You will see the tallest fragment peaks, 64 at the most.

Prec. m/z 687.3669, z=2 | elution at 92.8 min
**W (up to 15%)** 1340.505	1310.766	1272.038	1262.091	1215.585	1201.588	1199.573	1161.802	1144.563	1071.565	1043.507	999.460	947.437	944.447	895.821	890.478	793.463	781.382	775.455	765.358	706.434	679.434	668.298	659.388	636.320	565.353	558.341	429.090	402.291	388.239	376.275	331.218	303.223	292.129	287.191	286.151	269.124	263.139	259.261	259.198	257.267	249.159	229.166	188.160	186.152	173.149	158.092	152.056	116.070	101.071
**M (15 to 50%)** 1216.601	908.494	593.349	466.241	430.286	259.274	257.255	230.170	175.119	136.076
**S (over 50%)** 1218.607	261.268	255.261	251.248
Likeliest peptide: (+229.16)-TVYISDYQR, confident
Mods: a TMT 6/10/11-plex tag on the N-terminus | Molecular formula: C59[13C]4H97N14[15N]O19 | Theoretical neutral mass: 1372.7190 Da | Precursor mass error: +0.2 ppm | Matched intensity: 38% | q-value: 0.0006
Fragment assignments: Q immonium 101.071, Y immonium 136.076, y1-17 158.092, y1 175.119, intact tag 230.170, y2-17 286.151, a1 303.223, b1 331.218, a2 402.291, b2 430.286, y3 466.241, a3 565.353, b3 593.349, y5 668.298, b4 706.434, b5-18 775.455, y6 781.382, b5 793.463, b6-18 890.478, b6 908.494, y7 944.447, y8 1043.507, b7 1071.565

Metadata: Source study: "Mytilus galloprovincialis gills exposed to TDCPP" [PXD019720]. The sample analysed here came from Mytilus galloprovincialis. Experimental condition: run type: fraction series; material: gills; mixed conditions: control, solvent control (acetone) and TDCPP 10 µg/L at 7 and 28 days; extract: high pH reversed-phase peptide fraction; fraction: fraction 3. Protein cleavage by trypsin. Note that the instrument was LTQ Orbitrap Elite.